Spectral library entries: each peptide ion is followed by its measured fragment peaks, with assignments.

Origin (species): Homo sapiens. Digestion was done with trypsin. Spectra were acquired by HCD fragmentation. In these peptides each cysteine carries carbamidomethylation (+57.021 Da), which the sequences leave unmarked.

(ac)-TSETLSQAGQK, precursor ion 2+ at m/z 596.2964
<peaks>
(102.055 23) "immonium E"
(103.934 5)
(110.071 9)
(116.071 39) "a1"
(124.162 5)
(125.914 6)
(129.102 45) "y1-H2O"
(130.086 11) "y1-NH3"
(136.076 20)
(140.072 5)
(147.113 24) "y1"
(155.920 6)
(156.077 8)
(161.885 6)
(170.889 6)
(175.119 15)
(185.092 18)
(186.085 6)
(192.829 5)
(195.075 18)
(203.103 31) "a2"
(213.087 57) "b2-H2O"
(215.114 7)
(216.097 9) "internal SQ"
(219.884 5)
(231.098 31) "b2"
(235.142 6)
(258.148 8) "y2-NH3"
(275.174 9) "y2"
(300.121 7)
(324.120 7)
(332.194 26) "y3"
(342.129 18) "b3-H2O"
(345.224 51)
(360.137 14) "b3"
(362.117 6)
(380.785 6)
(400.208 7)
(403.230 26) "y4"
(417.204 41)
(421.725 10)
(443.175 23) "b4-H2O"
(461.184 12) "b4"
(469.925 6)
(474.723 9)
(531.286 15) "y5"
(574.713 6)
(586.763 9)
(600.312 8) "y6-H2O"
(601.295 8) "y6-NH3"
(618.320 100) "y6"
(672.402 6)
(731.407 47) "y7"
(800.485 9)
(832.451 73) "y8"
(846.301 50)
(902.611 5)
(929.507 18)
(943.476 13) "y9-H2O"
(961.492 58) "y9"
(1034.383 7)
(1048.527 18) "y10"
(1163.262 6)
(1200.662 6)
</peaks>
Estimated probability: 0.99

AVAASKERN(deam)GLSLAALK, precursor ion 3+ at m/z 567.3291
<peaks>
(101.071 3)
(102.056 3) "immonium E"
(110.072 6)
(115.087 3) "internal AA-CO"
(120.081 24)
(129.066 2)
(129.103 29) "y1-H2O"
(130.087 14) "y1-NH3"
(136.076 20)
(143.082 3) "internal AA"
(143.118 100) "a2"
(145.061 2)
(147.113 25) "y1"
(157.134 35) "internal LA-CO"
(171.113 45) "b2"
(175.119 8)
(183.149 3)
(185.129 31) "internal LA"
(193.098 6)
(197.129 4)
(201.124 3) "internal LS"
(213.160 2)
(221.092 3)
(242.150 27) "b3"
(260.197 9) "y2"
(278.154 4)
(292.130 6)
(331.235 4) "y3"
(333.188 3)
(344.175 3)
(352.198 2)
(363.202 2)
(377.219 9)
(379.693 10)
(391.238 3)
(402.271 3) "y4"
(416.239 5)
(429.228 3)
(446.242 3)
(463.269 3)
(464.747 27) "b9 2+"
(474.753 12)
(486.948 4) "y14 3+"
(494.754 5)
(510.271 17)
(510.627 19) "y15 3+"
(522.315 3) "y10 2+"
(528.297 4)
(533.308 8)
(542.963 3)
(543.650 8) "y16 3+"
(547.300 2)
(552.968 2)
(553.637 2)
(558.784 2)
(561.921 3)
(562.253 4)
(564.801 4)
(586.835 2) "y11 2+"
(600.324 7)
(602.389 3) "y6"
(626.836 2)
(629.345 14)
(632.372 3)
(635.841 7)
(650.884 3) "y12 2+"
(651.385 3) "y12 2+ isotope"
(671.352 5)
(685.380 3) "b14 2+"
(687.342 3)
(692.382 3)
(692.885 4)
(694.400 18) "y13 2+"
(700.365 2)
(711.387 4)
(712.391 7)
(720.897 4) "b15 2+"
(728.411 16)
(729.920 23) "y14 2+"
(733.420 3)
(742.389 4)
(756.430 4) "y15-H2O 2+"
(756.929 5) "y15-NH3 2+"
(758.377 6)
(765.437 87) "y15 2+"
(772.492 20) "y8"
(802.391 5)
(814.968 3) "y16 2+"
(841.429 6)
(841.509 2)
(848.445 4)
(873.432 3)
(891.473 3)
(948.500 35)
(963.474 8)
(1019.536 22)
(1128.605 3)
(1199.628 3)
(1270.671 2)
(1271.675 2)
</peaks>
Estimated probability: 0.99

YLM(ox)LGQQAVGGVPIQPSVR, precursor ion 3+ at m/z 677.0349
<peaks>
(101.072 9) "immonium Q"
(110.072 4)
(115.051 3) "internal GG"
(120.081 32)
(129.066 5)
(129.102 17) "internal VG-CO"
(130.087 3)
(136.076 10) "immonium Y"
(141.066 2)
(143.118 2)
(147.113 4)
(157.097 3) "internal VG"
(158.093 2) "y1-NH3"
(169.134 2) "internal VP-CO"
(172.071 2)
(173.129 2)
(175.119 9) "y1"
(183.114 3)
(183.149 14) "internal PI-CO"
(185.092 2) "internal PS"
(186.088 3) "internal GQ"
(186.123 4)
(196.145 5)
(197.129 9) "internal VP"
(199.181 2)
(201.123 2)
(204.134 3)
(211.144 7) "internal PI"
(213.087 3)
(214.120 4) "internal VGG"
(214.155 10) "internal IQ-CO"
(224.140 2)
(228.135 2) "internal AVG"
(233.130 3) "internal LM(ox)-CO"
(240.098 2)
(242.150 4) "internal IQ"
(243.109 2)
(249.160 5) "a2"
(254.151 3) "internal GVP"
(261.126 4) "internal LM(ox)"
(261.156 6)
(277.154 2) "b2"
(284.664 2) "y5-H2O 2+"
(285.158 2) "y5-NH3 2+"
(297.120 2)
(299.172 2) "internal LGQ"
(314.145 2) "internal GQQ"
(339.203 10) "internal PIQ"
(361.680 6)
(362.207 8)
(370.195 4)
(385.193 2)
(398.737 9) "y7 2+"
(424.188 9) "b3"
(425.710 8)
(441.247 9) "y4-NH3"
(446.208 2) "internal M(ox)LGQ"
(458.272 23) "y4"
(461.228 5)
(473.234 4)
(491.247 8)
(537.273 4) "b4"
(566.272 2)
(568.324 3) "y5-H2O"
(569.309 4) "y5-NH3"
(574.269 2)
(586.331 16) "y5"
(590.316 3)
(594.292 4) "b5"
(611.328 3)
(627.250 3)
(628.271 2)
(647.335 13)
(649.335 3)
(658.365 2)
(699.418 7) "y6"
(705.323 3) "b6-NH3"
(714.325 2)
(718.371 3)
(722.356 6) "b6"
(775.398 3)
(779.444 4) "y7-NH3"
(796.468 100) "y7"
(825.387 2)
(832.412 4) "b7-H2O"
(833.402 2)
(845.350 3)
(850.411 7) "b7"
(856.524 3)
(857.454 2) "b8-CH4SO"
(858.454 2) "b8-CH4SO isotope"
(889.432 4)
(904.432 3) "b8-NH3"
(921.450 8) "b8"
(952.558 5) "y9"
(955.592 2)
(1009.580 22) "y10"
(1020.505 2)
(1108.649 4) "y11"
(1134.565 2) "b11"
</peaks>
Estimated probability: 0.99